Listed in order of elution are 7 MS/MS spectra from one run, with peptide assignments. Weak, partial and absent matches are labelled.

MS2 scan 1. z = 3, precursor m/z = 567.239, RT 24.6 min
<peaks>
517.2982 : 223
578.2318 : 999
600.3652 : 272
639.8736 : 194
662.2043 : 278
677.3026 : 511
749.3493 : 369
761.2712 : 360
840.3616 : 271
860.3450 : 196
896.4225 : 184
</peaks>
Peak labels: 578.2318 (y5) | 662.2043 (b6) | 677.3026 (y6) | 761.2712 (b7) | 840.3616 (y7) | 860.3450 (b8)
ID: YSNSDAVVYVGC(cam)GER, carrying an aluminium ion in place of three protons (+23.958 Da) at an undetermined site - low

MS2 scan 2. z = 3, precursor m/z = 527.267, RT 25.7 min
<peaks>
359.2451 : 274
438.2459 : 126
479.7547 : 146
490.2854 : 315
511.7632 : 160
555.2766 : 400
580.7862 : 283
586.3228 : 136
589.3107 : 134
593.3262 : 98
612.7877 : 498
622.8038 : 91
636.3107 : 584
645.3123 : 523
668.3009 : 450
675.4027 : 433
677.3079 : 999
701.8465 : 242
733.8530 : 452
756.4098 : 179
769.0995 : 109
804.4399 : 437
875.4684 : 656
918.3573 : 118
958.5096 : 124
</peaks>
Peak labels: 359.2451 (y3) | 438.2459 (y7++) | 490.2854 (y4) | 511.7632 (y8++) | 555.2766 (y9++) | 612.7877 (y10++) | 645.3123 (y11-CH4SO++) | 668.3009 (y11-H2O++) | 675.4027 (y5) | 677.3079 (y11++) | 733.8530 (y12++) | 804.4399 (y6) | 875.4684 (y7) | 958.5096 (y8-CH4SO)
ID: LLEDSM(ox)AEK(cam)MLAR - moderate

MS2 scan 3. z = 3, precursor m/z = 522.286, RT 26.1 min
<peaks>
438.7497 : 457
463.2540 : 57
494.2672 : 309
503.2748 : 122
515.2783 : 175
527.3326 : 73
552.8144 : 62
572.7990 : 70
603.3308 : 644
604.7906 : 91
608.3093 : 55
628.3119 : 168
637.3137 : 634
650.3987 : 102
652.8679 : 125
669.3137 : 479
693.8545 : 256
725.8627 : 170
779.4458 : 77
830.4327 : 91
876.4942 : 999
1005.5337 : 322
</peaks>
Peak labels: 438.7497 (y7++) | 494.2672 (y8-H2O++) | 503.2748 (y8++) | 552.8144 (y9++) | 603.3308 (y10++) | 650.3987 (y5) | 652.8679 (y11++) | 779.4458 (y6) | 876.4942 (y7) | 1005.5337 (y8)
ID: GTTVTVEPEKLSFR picked at isotope +1 - very high

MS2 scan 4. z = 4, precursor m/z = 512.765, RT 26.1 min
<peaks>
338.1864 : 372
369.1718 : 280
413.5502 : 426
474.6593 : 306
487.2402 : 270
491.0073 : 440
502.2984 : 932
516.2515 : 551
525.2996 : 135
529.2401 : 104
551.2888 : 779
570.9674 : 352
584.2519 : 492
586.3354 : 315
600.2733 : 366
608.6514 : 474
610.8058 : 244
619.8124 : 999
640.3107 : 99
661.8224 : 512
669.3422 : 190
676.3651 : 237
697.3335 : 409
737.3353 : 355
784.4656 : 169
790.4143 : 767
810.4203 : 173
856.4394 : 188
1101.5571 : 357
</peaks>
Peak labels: 338.1864 (b3) | 413.5502 (y11+++) | 491.0073 (y17++++) | 502.2984 (y5) | 516.2515 (b13+++) | 529.2401 (internal QREN(deam)) | 551.2888 (y10++) | 570.9674 (y15+++) | 584.2519 (b5) | 608.6514 (y16+++) | 610.8058 (y11-H2O++) | 619.8124 (y11++) | 669.3422 (a6) | 676.3651 (y12++) | 697.3335 (b6) | 790.4143 (y14++) | 810.4203 (b7) | 1101.5571 (y10)
ID: SHLMDLLHAQREN(deam)GIQGK - high

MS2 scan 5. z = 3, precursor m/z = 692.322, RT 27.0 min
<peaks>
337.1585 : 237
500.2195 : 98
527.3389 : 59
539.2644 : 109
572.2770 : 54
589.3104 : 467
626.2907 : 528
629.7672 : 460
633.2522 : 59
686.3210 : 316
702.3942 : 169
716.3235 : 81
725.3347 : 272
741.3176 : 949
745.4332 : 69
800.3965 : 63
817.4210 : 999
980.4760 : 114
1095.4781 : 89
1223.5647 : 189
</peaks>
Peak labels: 539.2644 (y4) | 572.2770 (b5-NH3) | 589.3104 (b5) | 626.2907 (y5) | 629.7672 (y10++) | 686.3210 (precursor-H2O+++) | 702.3942 (b6) | 716.3235 (b12-H2O++) | 725.3347 (b12++) | 741.3176 (y6) | 800.3965 (b7-NH3) | 817.4210 (b7) | 980.4760 (b8) | 1095.4781 (y9)
ID: RIGFDLDYD(-h2o)EKDSSYNR - very low or RIGFDLDYDE(-h2o)KDSSYNR - very low
Same sequence; the site is what is uncertain.

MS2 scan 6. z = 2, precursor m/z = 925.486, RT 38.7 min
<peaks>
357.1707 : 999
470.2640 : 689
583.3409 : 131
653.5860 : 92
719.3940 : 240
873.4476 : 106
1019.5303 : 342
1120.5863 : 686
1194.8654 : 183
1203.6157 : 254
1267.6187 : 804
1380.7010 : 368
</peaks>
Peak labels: 357.1707 (b3) | 470.2640 (b4) | 583.3409 (b5) | 719.3940 (y7) | 1019.5303 (y10) | 1120.5863 (y11) | 1203.6157 (y12-CH4SO) | 1267.6187 (y12) | 1380.7010 (y13)
ID: (fo)-NTLLIM(ox)TSNVGSSVIEK - very low

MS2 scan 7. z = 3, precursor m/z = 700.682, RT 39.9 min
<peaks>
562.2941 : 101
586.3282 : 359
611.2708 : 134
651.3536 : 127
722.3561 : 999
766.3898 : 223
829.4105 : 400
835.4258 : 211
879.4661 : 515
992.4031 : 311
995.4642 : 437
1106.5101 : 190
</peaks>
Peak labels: 562.2941 (b5) | 611.2708 (y10++) | 651.3536 (internal PVHGFL) | 722.3561 (y6) | 766.3898 (b7) | 835.4258 (y7) | 879.4661 (b8) | 995.4642 (y8) | 1106.5101 (y9-H2O)
ID: DLPVHGFLPEC(cam)LN(deam)GEFVR - moderate

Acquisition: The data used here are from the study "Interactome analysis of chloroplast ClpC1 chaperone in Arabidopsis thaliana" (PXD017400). The sample comes from Arabidopsis thaliana. Strep-Tactin XT affinity purification, SDS-PAGE, 6 gel slices per lane, in-gel trypsin digestion, nanoLC C18 100 min gradient, Q Exactive data-dependent MS/MS. Sample details: material: rosette leaf, StrepTactin affinity eluate. The digesting enzyme was trypsin. Which instrument? Q Exactive.